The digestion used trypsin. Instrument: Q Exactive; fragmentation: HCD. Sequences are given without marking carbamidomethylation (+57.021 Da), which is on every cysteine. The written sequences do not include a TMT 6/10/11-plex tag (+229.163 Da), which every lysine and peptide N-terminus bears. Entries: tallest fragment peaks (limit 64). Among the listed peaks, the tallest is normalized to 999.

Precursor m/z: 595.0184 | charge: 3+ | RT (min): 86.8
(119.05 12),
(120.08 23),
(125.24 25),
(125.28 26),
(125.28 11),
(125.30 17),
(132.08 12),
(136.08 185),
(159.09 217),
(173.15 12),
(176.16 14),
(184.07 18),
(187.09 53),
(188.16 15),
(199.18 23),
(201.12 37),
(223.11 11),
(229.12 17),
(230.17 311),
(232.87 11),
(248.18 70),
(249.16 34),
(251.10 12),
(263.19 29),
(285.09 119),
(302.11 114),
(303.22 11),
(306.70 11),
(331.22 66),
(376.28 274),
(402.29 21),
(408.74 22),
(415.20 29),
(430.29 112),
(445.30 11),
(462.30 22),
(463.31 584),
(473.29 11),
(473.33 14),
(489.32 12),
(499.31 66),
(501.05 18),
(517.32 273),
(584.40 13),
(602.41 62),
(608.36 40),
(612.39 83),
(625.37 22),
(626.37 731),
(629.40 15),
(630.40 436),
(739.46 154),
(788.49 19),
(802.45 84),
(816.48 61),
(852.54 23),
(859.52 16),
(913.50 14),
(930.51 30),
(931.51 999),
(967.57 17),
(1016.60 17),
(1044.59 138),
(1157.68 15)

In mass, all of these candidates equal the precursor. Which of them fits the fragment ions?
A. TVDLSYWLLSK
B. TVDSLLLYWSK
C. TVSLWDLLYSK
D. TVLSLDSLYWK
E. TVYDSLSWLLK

The answer is C, TVSLWDLLYSK.

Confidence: 99%
Assigned peaks: {"136.08": "imm(Y)", "159.09": "imm(W)", "201.12": "int SL", "223.11": "int YS-CO", "229.12": "int DL", "230.17": "whole tag", "251.10": "int YS", "302.11": "int WD", "303.22": "a1", "331.22": "b1", "376.28": "y1", "402.29": "a2", "415.20": "int LWD", "430.29": "b2", "445.30": "y2-H2O", "463.31": "y2", "489.32": "a3", "499.31": "b3-H2O", "517.32": "b3", "602.41": "a4", "608.36": "y3-H2O", "612.39": "b4-H2O", "626.37": "y3", "630.40": "b4", "739.46": "y4", "788.49": "a5", "816.48": "b5", "852.54": "y5", "913.50": "b6-H2O", "931.51": "b6", "967.57": "y6", "1016.60": "a7", "1044.59": "b7", "1157.68": "b8"}